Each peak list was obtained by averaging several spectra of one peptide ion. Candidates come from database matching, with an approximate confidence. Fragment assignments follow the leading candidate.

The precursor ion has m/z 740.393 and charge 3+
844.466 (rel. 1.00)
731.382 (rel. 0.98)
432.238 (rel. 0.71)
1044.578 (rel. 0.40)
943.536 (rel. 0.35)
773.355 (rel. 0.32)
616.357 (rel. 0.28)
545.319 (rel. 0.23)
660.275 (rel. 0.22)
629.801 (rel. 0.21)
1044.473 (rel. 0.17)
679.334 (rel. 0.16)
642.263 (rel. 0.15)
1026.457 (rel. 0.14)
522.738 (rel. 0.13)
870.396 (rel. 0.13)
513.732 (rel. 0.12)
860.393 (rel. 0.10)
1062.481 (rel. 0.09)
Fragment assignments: 432.238: y4 | 545.319: y5 | 616.357: y6 | 731.382: y7 | 844.466: y8 | 943.536: y9 | 1044.578: y10 | 660.275: b6 | 773.355: b7 | 860.393: b8 | 1062.481: b10 | 642.263: b6-18 | 1044.473: b10-18
Peptide matches: {"LDTESNISTTLTVLDALPSTK": "almost certain"}
Mods: none
Formula: C95H163N23O37
Explained intensity: 85%
Bonds covered: 11 of 20
Order not fixed by the main ion series: L1-N6, P18-K21

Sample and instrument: Organism(s): Zea mays. Which fragmentation method? CID.